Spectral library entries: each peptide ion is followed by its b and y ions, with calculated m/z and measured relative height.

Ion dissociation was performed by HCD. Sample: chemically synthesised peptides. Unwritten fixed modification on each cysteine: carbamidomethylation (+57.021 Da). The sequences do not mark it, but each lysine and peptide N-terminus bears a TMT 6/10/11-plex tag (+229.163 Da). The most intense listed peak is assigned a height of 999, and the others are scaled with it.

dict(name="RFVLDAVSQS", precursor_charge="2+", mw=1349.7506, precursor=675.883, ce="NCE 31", mz=[106.050,234.108,321.140,386.271,420.209,430.763,466.282,491.246,515.816,559.332,623.361,745.492,860.519,931.556,1030.625,1117.657], intensity=[10,120,120,30,10,999,340,20,400,310,380,30,130,120,160,80], ann=["y1","y2","y3","b1","y4","b5 2+","b6 2+","y5","b7 2+","b8 2+","b9 2+","b4","b5","b6","b7","b8"])

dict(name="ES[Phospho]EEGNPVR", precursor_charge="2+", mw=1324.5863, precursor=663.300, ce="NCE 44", mz=[175.119,274.187,359.213,371.240,485.283,542.305,655.254,671.347,800.390,841.318,955.361], intensity=[999,40,350,290,50,410,30,190,80,20,80], ann=["y1","y2","b1","y3","y4","y5","b3","y6","y7","b5","b6"])

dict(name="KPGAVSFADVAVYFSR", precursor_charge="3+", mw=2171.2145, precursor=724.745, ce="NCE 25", mz=[175.119,294.218,406.773,409.219,456.308,499.824,572.283,573.358,587.428,608.876,666.390,671.351,751.443,793.404,800.977,841.457,882.508,956.484,1027.521,1261.621,1585.801], intensity=[200,390,150,120,579,320,230,290,260,360,999,230,549,250,559,360,130,320,290,400,130], ann=["y1","b1 2+","b4 2+","y3","b5 2+","b6 2+","y4","b7 2+","b1","b8 2+","b9 2+","y5","b11 2+","y15 2+","b12 2+","y7","b13 2+","y8","y9","y11","y15"])

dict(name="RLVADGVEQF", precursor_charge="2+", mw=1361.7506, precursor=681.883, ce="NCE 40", mz=[166.086,294.145,386.271,392.748,421.258,470.793,499.355,535.314,598.424,599.343,669.461,784.488,841.509,940.578,1069.620], intensity=[200,40,90,999,400,180,30,300,40,80,50,360,280,90,120], ann=["y1","y2","b1","b5 2+","b6 2+","b7 2+","b2","b8 2+","b3","b9 2+","b4","b5","b6","b7","b8"])

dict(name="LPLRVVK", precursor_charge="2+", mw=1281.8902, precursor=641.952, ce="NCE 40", mz=[343.254,355.250,365.760,376.276,404.784,422.303,440.307,454.318,470.829,475.344,553.391,574.413,709.492,730.514,808.561,843.598,907.629,940.651], intensity=[999,50,30,589,20,20,90,30,370,300,80,300,170,40,70,20,130,689], ann=["b1","b4 2+","y4 2+","y1","b5 2+","y5 2+","b2","b6 2+","y6 2+","y2","b3","y3","b4","y4","b5","y5","b6","y6"])

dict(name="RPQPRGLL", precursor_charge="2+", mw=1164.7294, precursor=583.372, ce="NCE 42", mz=[132.102,245.186,354.721,386.271,390.740,432.772,461.283,483.324,517.825,555.361,611.383,708.435,780.473], intensity=[70,30,30,410,30,230,120,100,130,170,80,50,999], ann=["y1","y2","b4 2+","b1","y7 2+","b5 2+","b6 2+","b2","b7 2+","y5","b3","b4","y7"])

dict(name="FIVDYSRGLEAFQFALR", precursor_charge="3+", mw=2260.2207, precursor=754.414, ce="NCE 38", mz=[175.119,288.203,359.240,377.239,490.323,506.309,555.811,576.314,584.322,589.391,634.367,640.864,654.365,697.881,704.418,740.904,779.412,781.436,814.438,836.926,852.473,867.481,878.467,886.460,943.002,952.001,954.513,981.515,987.520,1044.062,1094.599,1151.621,1409.763,1480.800,1627.868,1755.927,1902.995], intensity=[769,70,90,470,390,130,90,50,30,210,140,40,40,50,999,360,789,190,260,50,390,150,390,70,130,120,90,240,90,80,120,460,10,10,10,30,20], ann=["y1","y2","y3","b1","b2","y4","b7 2+","y10 2+","b8 2+","b3","y5","b9 2+","y11 2+","y12 2+","b4","b11 2+","y13 2+","y6","b12 2+","y14 2+","y7","b5","b13 2+","y15 2+","y16 2+","b14 2+","b6","y8","b15 2+","b16 2+","y9","y10","b10","b11","b12","b13","b14"])

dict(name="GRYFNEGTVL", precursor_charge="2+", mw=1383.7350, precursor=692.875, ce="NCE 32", mz=[132.102,231.170,434.237,443.293,498.759,527.269,577.793,627.327,753.424,867.467,996.510,1053.531,1154.579,1253.648], intensity=[50,190,70,30,340,170,999,719,20,30,30,40,110,20], ann=["y1","y2","b5 2+","b2","b6 2+","b7 2+","b8 2+","b9 2+","b4","b5","b6","b7","b8","b9"])

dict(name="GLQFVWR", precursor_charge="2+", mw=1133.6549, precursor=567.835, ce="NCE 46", mz=[175.119,287.192,361.198,400.276,460.267,528.334,607.335,675.403,735.394,774.471,848.478], intensity=[589,230,100,400,40,999,50,290,30,40,10], ann=["y1","b1","y2","b2","y3","b3","y4","b4","y5","b5","y6"])

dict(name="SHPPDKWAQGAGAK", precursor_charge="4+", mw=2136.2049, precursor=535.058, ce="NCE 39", mz=[224.160,227.634,276.161,317.202,374.222,376.276,382.200,436.248,447.313,454.261,459.927,502.614,504.334,509.288,521.621,529.640,545.300,560.829,561.991,564.307,575.371,632.393,653.869,687.917,689.388,745.430,753.417,760.451,763.394,781.928,793.956,831.489,842.483,1017.568], intensity=[10,60,20,250,110,330,100,370,140,999,230,140,569,10,160,20,30,80,190,30,150,430,70,60,110,50,30,120,30,30,100,50,20,10], ann=["y2 2+","b2 2+","b3 2+","b1","b6 3+","y1","b5 2+","b7 3+","y2","b2","b8 3+","b9 3+","y3","y8 2+","b10 3+","y11 3+","b11 3+","b6 2+","y12 3+","b12 3+","y4","y5","b7 2+","y9 2+","b8 2+","y10 2+","b9 2+","y6","b5","b10 2+","y11 2+","y7","y12 2+","y8"])

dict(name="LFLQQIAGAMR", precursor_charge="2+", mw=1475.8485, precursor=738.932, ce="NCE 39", mz=[175.119,306.159,343.254,377.197,434.218,490.323,505.255,603.407,618.339,731.465,746.398,859.524,874.456,972.608,987.540,1043.645,1100.667,1134.609,1171.704], intensity=[629,80,999,60,150,759,210,460,180,450,210,589,310,180,360,100,90,649,100], ann=["y1","y2","b1","y3","y4","b2","y5","b3","y6","b4","y7","b5","y8","b6","y9","b7","b8","y10","b9"])

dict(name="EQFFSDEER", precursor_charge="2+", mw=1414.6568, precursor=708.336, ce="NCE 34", mz=[175.119,304.162,359.213,433.204,487.271,548.231,634.340,781.408,782.332,868.440,929.400,983.467,1057.458,1112.510,1241.552], intensity=[809,999,440,839,350,50,350,210,80,90,90,450,110,170,90], ann=["y1","y2","b1","y3","b2","y4","b3","b4","y6","b5","y7","b6","y8","b7","b8"])